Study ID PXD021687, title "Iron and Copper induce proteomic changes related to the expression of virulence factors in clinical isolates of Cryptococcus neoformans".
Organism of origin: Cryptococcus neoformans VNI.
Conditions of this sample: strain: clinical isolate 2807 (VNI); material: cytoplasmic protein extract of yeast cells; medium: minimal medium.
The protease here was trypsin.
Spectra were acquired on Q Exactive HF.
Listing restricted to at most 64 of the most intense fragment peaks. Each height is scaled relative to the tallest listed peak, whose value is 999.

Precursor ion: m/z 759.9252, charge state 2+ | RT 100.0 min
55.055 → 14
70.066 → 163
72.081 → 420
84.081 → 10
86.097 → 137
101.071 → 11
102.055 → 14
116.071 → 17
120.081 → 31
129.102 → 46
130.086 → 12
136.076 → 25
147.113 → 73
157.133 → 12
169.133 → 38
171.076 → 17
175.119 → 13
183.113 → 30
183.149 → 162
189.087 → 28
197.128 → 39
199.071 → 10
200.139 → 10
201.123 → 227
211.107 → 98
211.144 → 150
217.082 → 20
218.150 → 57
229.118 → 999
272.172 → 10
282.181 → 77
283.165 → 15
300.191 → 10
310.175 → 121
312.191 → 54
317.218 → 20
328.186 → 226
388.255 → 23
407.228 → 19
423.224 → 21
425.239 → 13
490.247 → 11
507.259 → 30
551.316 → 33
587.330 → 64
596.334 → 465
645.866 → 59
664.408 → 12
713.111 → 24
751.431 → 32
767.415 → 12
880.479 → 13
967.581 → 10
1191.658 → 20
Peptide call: EVVPLTESLYAVAK
Est. probability: 0.99
Other candidates: none close
Modifications: none
Molecular formula: C70H115N15O22
Calculated monoisotopic mass: 1517.8341 Da
Precursor mass error: +1.1 ppm
Backbone bonds with an ion: 11 of 13
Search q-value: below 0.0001
Protein match: ATP synthase subunit 4 (CNAG_01586, J9VWJ8)
Protein's organism: Cryptococcus neoformans
Observed mass: 1517.836 Da
Order not fixed by the main ion series: E1-V2, L5-T6
Matched peaks:
55.055 → 14 (unknown)
70.066 → 163 (Imm-P)
72.081 → 420 (Imm-V)
84.081 → 10 (Imm-K-NH3)
86.097 → 137 (Imm-L/I)
101.071 → 11 (unknown)
102.055 → 14 (a1)
116.071 → 17 (unknown)
120.081 → 31 (unknown)
129.102 → 46 (y1-H2O)
130.086 → 12 (y1-NH3)
136.076 → 25 (Imm-Y)
147.113 → 73 (y1)
157.133 → 12 (unknown)
169.133 → 38 (internal VP-CO)
171.076 → 17 (unknown)
175.119 → 13 (unknown)
183.113 → 30 (unknown)
183.149 → 162 (internal PL-CO)
189.087 → 28 (internal ES-CO)
197.128 → 39 (internal VP)
199.071 → 10 (internal ES-H2O)
200.139 → 10 (y2-H2O)
201.123 → 227 (a2)
211.107 → 98 (b2-H2O)
211.144 → 150 (internal PL)
217.082 → 20 (internal ES)
218.150 → 57 (y2)
229.118 → 999 (b2)
272.172 → 10 (unknown)
282.181 → 77 (unknown)
283.165 → 15 (unknown)
300.191 → 10 (a3)
310.175 → 121 (b3-H2O)
312.191 → 54 (internal PLT)
317.218 → 20 (y3)
328.186 → 226 (b3)
388.255 → 23 (y4)
407.228 → 19 (b4-H2O)
423.224 → 21 (unknown)
425.239 → 13 (b4)
490.247 → 11 (unknown)
507.259 → 30 (unknown)
551.316 → 33 (y5)
587.330 → 64 (y11-H2O 2+)
596.334 → 465 (y11 2+)
645.866 → 59 (y12 2+)
664.408 → 12 (y6)
713.111 → 24 (unknown)
751.431 → 32 (y7)
767.415 → 12 (unknown)
880.479 → 13 (y8)
967.581 → 10 (unknown)
1191.658 → 20 (y11)